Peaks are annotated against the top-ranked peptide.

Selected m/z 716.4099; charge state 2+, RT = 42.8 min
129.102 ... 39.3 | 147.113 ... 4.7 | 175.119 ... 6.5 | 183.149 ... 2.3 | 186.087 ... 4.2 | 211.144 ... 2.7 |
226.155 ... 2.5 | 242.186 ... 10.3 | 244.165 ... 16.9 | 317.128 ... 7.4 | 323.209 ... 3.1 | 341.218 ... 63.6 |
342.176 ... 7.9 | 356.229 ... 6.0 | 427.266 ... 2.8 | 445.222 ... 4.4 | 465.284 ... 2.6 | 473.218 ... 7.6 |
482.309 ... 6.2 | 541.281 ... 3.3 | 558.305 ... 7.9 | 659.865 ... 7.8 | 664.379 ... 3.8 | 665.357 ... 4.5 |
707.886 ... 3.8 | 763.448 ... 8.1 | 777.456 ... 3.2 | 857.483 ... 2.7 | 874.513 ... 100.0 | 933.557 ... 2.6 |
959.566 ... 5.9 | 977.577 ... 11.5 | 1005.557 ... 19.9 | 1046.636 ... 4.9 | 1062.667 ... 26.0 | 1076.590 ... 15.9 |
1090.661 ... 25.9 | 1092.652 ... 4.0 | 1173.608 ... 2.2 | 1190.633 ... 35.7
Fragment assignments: 175.12 = y1 | 664.38 = y6 | 777.46 = y7 | 874.51 = y8 | 1005.56 = y9 | 1076.59 = y10 | 1190.63 = y11 | 659.87 = y12++ | 242.19 = b2 | 356.23 = b3 | 427.27 = b4 | 558.31 = b5 | 857.48 = y8-NH3 | 1173.61 = y11-NH3 | 541.28 = b5-NH3 | 183.15 = PL-CO internal | 186.09 = NA internal | 211.14 = PL internal | 317.13 = NAM internal | 445.22 = KNAM internal
Call: LKNAMPLSAAIFR
Estimated confidence: 0.99
PTMs: none; Theoretical neutral mass: 1430.8068 Da; Error: -1.1 ppm; Bond coverage: 8 of 12

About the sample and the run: The sample: run type: standard. Fragmentation type: HCD. No biological sample was used; the peptides were synthesised.